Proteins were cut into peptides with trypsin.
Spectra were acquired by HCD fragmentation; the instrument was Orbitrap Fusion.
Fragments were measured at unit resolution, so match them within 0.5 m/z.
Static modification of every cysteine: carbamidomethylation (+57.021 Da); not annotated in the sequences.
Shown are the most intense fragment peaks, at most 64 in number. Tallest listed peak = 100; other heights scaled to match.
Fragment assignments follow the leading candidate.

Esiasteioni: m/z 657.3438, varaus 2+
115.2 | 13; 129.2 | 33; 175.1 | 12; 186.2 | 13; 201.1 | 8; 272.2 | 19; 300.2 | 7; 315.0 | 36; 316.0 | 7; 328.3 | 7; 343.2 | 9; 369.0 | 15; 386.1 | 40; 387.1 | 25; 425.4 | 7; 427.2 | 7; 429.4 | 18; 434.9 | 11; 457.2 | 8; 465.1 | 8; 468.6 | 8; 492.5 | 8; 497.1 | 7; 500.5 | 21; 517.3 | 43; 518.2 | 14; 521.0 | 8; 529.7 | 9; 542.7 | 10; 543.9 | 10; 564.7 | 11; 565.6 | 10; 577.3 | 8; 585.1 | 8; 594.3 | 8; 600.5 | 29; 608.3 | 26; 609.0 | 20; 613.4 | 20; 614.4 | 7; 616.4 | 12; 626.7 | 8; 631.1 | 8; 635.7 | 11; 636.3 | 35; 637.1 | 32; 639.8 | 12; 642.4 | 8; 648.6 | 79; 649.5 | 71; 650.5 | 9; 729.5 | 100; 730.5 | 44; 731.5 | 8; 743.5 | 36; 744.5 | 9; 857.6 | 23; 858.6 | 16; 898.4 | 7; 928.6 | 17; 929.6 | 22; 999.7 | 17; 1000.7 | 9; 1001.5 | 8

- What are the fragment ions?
  b1 115.2; y1 175.1; b2 186.2; b3 315.0; b4 386.1; b5 457.2; y9++ 465.1; y10++ 500.5; y5 517.3; y5 iso1 518.2; y12++ 600.5; precursor-H2O++ 648.6; y7 729.5; y7 iso1 730.5; y8 857.6; y9 928.6; y10 999.7; y10 iso1 1000.7

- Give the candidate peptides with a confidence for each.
  (carb)-AAEAAKPDAGTLR - 85%

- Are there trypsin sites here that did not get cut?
  It has none.

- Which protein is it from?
  Methanol oxidation system protein MoxJ (moxJ, A0AAX3WCM5), residues 42 to 54; it is shared, with other genes numbering 2.

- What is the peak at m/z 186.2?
  Ion b2 is the peak at m/z 186.2: the first 2 residues (AA), charge 1+.

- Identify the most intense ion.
  m/z 729.5, ion y7, the last 7 residues (PDAGTLR), charge 1+.